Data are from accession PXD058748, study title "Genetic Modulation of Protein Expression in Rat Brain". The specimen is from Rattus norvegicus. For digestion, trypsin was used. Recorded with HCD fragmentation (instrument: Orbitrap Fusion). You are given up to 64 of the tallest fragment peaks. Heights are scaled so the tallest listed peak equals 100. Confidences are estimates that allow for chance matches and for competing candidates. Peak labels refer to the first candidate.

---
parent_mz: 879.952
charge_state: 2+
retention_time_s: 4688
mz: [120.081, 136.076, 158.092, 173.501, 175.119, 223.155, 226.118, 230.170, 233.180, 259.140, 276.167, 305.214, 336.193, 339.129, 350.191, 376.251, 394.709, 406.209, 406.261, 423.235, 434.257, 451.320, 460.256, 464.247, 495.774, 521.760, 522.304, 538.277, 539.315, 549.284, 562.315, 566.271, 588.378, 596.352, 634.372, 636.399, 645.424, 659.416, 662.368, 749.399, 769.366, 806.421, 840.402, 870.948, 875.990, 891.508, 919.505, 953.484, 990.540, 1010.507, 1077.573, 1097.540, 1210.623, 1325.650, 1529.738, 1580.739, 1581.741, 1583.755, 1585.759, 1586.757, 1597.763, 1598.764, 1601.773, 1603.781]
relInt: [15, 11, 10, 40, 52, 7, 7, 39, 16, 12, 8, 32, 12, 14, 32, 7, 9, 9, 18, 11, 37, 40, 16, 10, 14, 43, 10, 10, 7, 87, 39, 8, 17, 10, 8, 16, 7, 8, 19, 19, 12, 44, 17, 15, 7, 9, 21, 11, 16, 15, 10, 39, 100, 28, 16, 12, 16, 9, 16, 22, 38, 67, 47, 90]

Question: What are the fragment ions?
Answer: 120.081 is immonium F, 158.092 is y1-NH3, 175.119 is y1, 259.140 is y2-NH3, 276.167 is y2, 305.214 is intact tag, 406.209 is y3-NH3, 406.261 is a1, 423.235 is y3, 434.257 is b1, 522.304 is y4, 549.284 is b2, 634.372 is a3, 662.368 is b3, 749.399 is b4, 769.366 is y6, 806.421 is b5, 840.402 is y7, 870.948 is precursor-H2O++, 891.508 is a6, 919.505 is b6, 953.484 is y8, 990.540 is b7, 1010.507 is y9, 1077.573 is b8, 1097.540 is y10, 1210.623 is y11, 1325.650 is y12

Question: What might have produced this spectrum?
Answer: (tmtpro)-EDISGIASC(cam)VFTR, probability 99%

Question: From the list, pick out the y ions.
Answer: y1, y2, y3, y4, y6, y7, y8, y9, y10, y11 and y12.

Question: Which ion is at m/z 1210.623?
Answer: Peak m/z 1210.623 -> y11: the last 11 residues (ISGIASCVFTR), charge 1+.

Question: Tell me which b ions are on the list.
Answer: b1, b2, b3, b4, b5, b6, b7 and b8.

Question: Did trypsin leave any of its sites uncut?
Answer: Missed cleavages: none.